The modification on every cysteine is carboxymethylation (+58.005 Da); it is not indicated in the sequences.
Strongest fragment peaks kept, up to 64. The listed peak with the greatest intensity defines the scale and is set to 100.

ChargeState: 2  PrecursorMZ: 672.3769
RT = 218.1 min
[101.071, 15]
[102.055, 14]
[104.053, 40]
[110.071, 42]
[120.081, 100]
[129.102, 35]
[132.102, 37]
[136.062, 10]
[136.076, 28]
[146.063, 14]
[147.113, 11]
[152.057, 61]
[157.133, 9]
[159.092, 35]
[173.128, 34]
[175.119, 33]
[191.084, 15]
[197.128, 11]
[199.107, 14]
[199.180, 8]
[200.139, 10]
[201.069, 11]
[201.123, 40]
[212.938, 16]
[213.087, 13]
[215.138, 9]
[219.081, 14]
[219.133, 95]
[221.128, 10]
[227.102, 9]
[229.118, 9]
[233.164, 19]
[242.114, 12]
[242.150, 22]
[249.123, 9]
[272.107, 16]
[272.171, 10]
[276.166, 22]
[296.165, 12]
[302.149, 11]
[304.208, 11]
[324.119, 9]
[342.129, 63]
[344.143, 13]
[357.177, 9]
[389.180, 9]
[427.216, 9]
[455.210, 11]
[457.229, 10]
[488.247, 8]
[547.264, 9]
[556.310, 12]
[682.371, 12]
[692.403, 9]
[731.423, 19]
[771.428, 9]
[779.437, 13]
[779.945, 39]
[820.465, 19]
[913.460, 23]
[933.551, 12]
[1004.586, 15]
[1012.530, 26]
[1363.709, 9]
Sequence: AKNEILDEVISL
How sure: 0.99
Competing matches: none found
PTMs: none
Calculated mass: 1342.7344 Da
Precursor mass error: +3.6 ppm
Explained intensity: 20%
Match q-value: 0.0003
Observed mass: 1342.739 Da
Cleavage: one end was not made by the enzyme
Labelled peaks: y1 (132.102), y2 (219.133), b2 (200.139), b5 (556.310), b8 (913.460), b9 (1012.530), y2-H2O (201.123), imm. E (102.055)

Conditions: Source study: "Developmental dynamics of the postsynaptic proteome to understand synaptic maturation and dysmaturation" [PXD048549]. The study covers Callithrix jacchus and Mus musculus. Postsynaptic density purified by differential and sucrose gradient centrifugation; reduction, carboxymethylation, desalting, trypsin digestion; nano-LC C18 250 min gradient on Q Exactive HF-X, positive mode, top-10 data-dependent acquisition, label-free quantification. Recorded for this sample: health: normal; time: adult; extract: postsynaptic density fraction. The sample was digested using trypsin. Measured on Q Exactive HF-X (HCD).